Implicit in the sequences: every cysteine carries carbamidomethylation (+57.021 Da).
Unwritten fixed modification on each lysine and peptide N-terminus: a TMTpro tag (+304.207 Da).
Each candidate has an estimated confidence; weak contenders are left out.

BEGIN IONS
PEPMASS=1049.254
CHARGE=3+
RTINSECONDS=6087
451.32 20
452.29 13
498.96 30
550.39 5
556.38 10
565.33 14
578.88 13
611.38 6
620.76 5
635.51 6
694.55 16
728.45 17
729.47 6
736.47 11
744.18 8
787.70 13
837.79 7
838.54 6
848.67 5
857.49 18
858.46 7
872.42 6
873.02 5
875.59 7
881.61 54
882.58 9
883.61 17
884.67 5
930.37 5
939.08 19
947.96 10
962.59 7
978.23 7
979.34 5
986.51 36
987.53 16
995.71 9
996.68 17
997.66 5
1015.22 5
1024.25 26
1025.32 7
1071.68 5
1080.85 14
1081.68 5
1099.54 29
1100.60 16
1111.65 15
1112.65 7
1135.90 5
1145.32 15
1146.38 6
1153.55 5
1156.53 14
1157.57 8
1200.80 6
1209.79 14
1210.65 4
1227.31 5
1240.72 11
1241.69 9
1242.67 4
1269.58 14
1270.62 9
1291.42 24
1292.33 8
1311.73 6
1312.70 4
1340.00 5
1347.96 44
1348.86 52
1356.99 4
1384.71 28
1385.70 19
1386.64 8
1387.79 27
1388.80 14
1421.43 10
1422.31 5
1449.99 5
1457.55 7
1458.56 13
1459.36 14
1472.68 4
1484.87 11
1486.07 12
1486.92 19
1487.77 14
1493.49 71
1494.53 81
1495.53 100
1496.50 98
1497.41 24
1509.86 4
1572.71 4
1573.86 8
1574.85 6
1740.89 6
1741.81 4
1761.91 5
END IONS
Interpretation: FLYEELGLDSTSVFEDLKK
Chance of being right: 99%
Share of listed intensity explained: 52%
Protein match: Prolyl endopeptidase-like (PREPL, Q4J6C6)
Protein's organism: Homo sapiens
Neutral mass: 3144.740 Da
Stretches of unproven order: none
Peak labels:
451.32: y1
498.96: y3²⁺
556.38: y4²⁺
565.33: b2
578.88: b7²⁺
694.55: y6²⁺
728.45: b3
729.47: b3+i
736.47: b10²⁺
787.70: y8²⁺
857.49: b4
858.46: b4+i
881.61: y10²⁺
883.61: y2
884.67: y2+i
939.08: y11²⁺
986.51: b5
987.53: b5+i
995.71: y12²⁺
996.68: y3
997.66: y3+i
1024.25: y13²⁺
1080.85: y14²⁺
1099.54: b6
1100.60: b6+i
1111.65: y4
1112.65: y4+i
1145.32: y15²⁺
1156.53: b7
1157.57: b7+i
1200.80: y16-H2O²⁺
1209.79: y16²⁺
1240.72: y5
1241.69: y5+i
1269.58: b8
1270.62: b8+i
1291.42: y17²⁺
1347.96: y18²⁺
1384.71: b9
1385.70: b9+i
1387.79: y6
1388.80: y6+i
1486.92: y7
1487.77: y7+i
1572.71: b11
1573.86: y8
1574.85: y8+i
1740.89: b13-H2O
1741.81: b13-H2O+i
1761.91: y10

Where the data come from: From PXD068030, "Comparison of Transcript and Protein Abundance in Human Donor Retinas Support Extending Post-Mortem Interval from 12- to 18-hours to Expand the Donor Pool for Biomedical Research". The sample originates from Homo sapiens. Sample conditions: material: retina (macular punch inferior to fovea); mixed in multiplex: post-mortem interval 12 h and 18 h, 7 donors; fraction: high pH fraction 31% acetonitrile. Digest: trypsin. Instrument: Orbitrap Eclipse (fragmentation by CID). The fragment scans are low resolution (about ±0.5 m/z).